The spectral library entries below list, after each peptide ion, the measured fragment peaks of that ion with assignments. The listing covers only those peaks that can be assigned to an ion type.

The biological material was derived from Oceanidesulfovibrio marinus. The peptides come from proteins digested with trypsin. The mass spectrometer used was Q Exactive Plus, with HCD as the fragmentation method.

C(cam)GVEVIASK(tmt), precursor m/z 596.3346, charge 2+
• 133.043; 0.084 a1
• 190.064; 0.052 a2
• 218.059; 0.465 b2
• 229.118; 0.121 internal VE
• 230.170; 0.271 whole tag
• 286.139; 0.080 internal GVE
• 289.132; 0.249 a3
• 317.127; 0.791 b3
• 376.275; 0.344 y1
• 385.209; 0.049 internal GVEV
• 418.175; 0.066 a4
• 428.159; 0.091 b4-H2O
• 446.170; 0.467 b4
• 463.307; 0.511 y2
• 517.244; 0.099 a5
• 534.344; 1.000 y3
• 545.238; 0.155 b5
• 647.429; 0.881 y4
• 746.497; 0.295 y5
• 875.540; 0.264 y6
Confidence in the match: almost certain, 99%

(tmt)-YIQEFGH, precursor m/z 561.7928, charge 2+
• 101.071; 0.033 Imm-Q
• 102.055; 0.046 Imm-E
• 110.071; 0.580 Imm-H
• 120.081; 0.169 Imm-F
• 136.076; 0.039 Imm-Y
• 156.077; 1.000 y1
• 195.087; 0.109 y2-H2O
• 213.098; 0.425 y2
• 230.170; 0.208 whole tag
• 360.166; 0.079 y3
• 365.238; 0.037 a1
• 393.233; 0.149 b1
• 478.323; 0.031 a2
• 506.317; 0.152 b2
• 552.787; 0.029 precursor-H2O^2+
• 634.375; 0.174 b3
• 735.423; 0.087 a4
• 763.418; 0.328 b4
• 882.492; 0.061 a5
• 910.486; 0.122 b5
• 967.509; 0.183 b6
Confidence in the match: almost certain, 99%

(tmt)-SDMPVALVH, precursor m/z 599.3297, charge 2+
• 110.071; 0.363 Imm-H
• 156.077; 1.000 y1
• 230.170; 0.343 whole tag
• 237.134; 0.035 y2-H2O
• 255.144; 0.169 y2
• 432.228; 0.104 b2
• 563.269; 0.156 b3
• 759.392; 0.100 b5
• 830.427; 0.316 b6
• 943.511; 0.229 b7
• 1042.582; 0.089 b8
Confidence in the match: almost certain, 99%